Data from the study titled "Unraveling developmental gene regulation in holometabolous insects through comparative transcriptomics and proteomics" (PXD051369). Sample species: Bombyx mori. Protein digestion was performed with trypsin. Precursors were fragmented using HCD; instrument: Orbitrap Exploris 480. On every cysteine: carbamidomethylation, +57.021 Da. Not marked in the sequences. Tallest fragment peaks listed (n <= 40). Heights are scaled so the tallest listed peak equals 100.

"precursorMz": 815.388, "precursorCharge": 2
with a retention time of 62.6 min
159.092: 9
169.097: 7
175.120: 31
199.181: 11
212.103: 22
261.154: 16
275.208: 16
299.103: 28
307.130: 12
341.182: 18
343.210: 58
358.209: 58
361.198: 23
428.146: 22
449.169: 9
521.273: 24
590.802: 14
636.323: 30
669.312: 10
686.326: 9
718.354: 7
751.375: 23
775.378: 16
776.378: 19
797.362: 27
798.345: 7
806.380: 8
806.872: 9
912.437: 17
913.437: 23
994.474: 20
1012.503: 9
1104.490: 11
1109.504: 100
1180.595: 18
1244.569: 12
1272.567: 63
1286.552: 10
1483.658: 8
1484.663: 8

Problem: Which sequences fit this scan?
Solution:
1) GWDGPRPLDDYPNK (99%)

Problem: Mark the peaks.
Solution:
- imm(W), 159.092
- internal-PN, 212.103
- y2+, 261.154
- y3-NH3+, 341.182
- y3+, 358.209
- y4+, 521.273
- y11++, 636.323
- b6+, 669.312
- precursor-H2O++, 806.380
- precursor-NH3++, 806.872
- b9+, 994.474
- b10+, 1109.504
- a11+, 1244.569
- b11+, 1272.567
- b13+, 1483.658
- b13+ iso1, 1484.663